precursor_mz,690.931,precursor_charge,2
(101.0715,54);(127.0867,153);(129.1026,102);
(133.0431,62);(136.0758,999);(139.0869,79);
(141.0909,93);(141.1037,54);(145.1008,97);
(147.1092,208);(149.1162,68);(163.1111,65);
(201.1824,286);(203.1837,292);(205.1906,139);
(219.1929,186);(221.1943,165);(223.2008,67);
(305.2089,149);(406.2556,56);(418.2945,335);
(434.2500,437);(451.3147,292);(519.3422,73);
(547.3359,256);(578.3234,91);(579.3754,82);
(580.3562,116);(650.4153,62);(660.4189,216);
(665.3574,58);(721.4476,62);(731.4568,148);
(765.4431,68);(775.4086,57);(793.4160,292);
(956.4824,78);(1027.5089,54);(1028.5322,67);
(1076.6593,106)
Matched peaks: [(305.2089, "cleaved tag"), (406.2556, "a1"), (434.2500, "b1"), (451.3147, "y1"), (519.3422, "a2"), (547.3359, "b2"), (579.3754, "y3"), (650.4153, "y4"), (660.4189, "b3"), (721.4476, "y5"), (731.4568, "b4")]
Rank 1: [iTRAQ8plex]-ELLAAGAK[iTRAQ8plex]
Assignment confidence: secure, 99%
Elemental formula: C48[13C]14H109N15[15N]2O17; Calculated monoisotopic mass: 1379.8598 Da; Matched intensity: 29%; Bonds covered: 6 of 7; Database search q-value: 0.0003

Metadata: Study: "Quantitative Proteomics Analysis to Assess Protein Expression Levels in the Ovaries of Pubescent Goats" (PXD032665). The biological material was derived from Capra hircus. Sample details: strain: Anhui white goat; material: ovary; itraq mix: prepubertal and pubertal ovaries. The proteins had been digested by trypsin. Note that the instrument was Q Exactive HF.